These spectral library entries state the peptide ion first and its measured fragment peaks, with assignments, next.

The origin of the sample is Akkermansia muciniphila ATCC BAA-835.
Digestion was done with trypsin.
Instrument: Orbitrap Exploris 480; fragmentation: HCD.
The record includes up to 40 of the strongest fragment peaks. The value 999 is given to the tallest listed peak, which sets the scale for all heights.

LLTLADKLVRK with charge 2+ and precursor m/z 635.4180
110.071 244
120.081 92
129.102 219 y1-H2O
130.086 106 y1-NH3
136.076 87
147.113 129 y1
187.144 115 internal-LT-CO
199.108 122
199.180 571 a2
215.139 113 internal-LT
227.103 66
227.175 389 b2
303.214 74 y2
310.213 214 b3-H2O
328.223 343 b3
386.182 125
402.281 82 y3
415.267 98 y7(2+)
423.296 84 b4-H2O
456.318 70
458.286 119
471.809 211 y8(2+)
472.762 68
513.328 138 y9-H2O(2+)
515.368 175 y4
522.333 999 y9(2+)
562.365 159 b10(2+)
569.869 70 y10-H2O(2+)
571.370 425
578.876 391 y10(2+)
626.412 402 prec-H2O(2+)
627.386 67
643.462 387 y5
701.434 100
758.489 441 y6
829.527 797 y7
915.569 110
942.610 383 y8
1043.658 890 y9
1079.607 67
How sure: 0.99

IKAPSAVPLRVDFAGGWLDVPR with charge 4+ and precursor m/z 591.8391
120.081 50 immonium F
129.102 301
130.065 144
132.081 44
159.092 658 immonium W
175.119 76 y1
187.087 70
216.113 44 internal-GW-CO
228.134 119
242.186 130 b2
244.108 58 internal-GW
255.146 103 y2-NH3
256.127 58 internal-APS
272.172 207 y2
300.179 70 y5(2+)
313.223 112 b3
355.198 58 internal-PSAV
371.240 415 y3
384.705 53 y6-NH3(2+)
426.235 51
483.256 54
486.267 999 y4
568.346 97 b6
581.340 44 y5-H2O
582.329 45 y5-NH3
599.351 588 y5
667.414 51 b7
697.912 72 b13(2+)
733.921 51
785.435 54 y6
790.451 308 b16(2+)
849.461 272 y15(2+)
856.471 43
869.496 81
883.495 101 b17(2+)
899.478 87 y8
913.491 86
1071.572 47
1267.679 99
1338.718 59
How sure: 0.98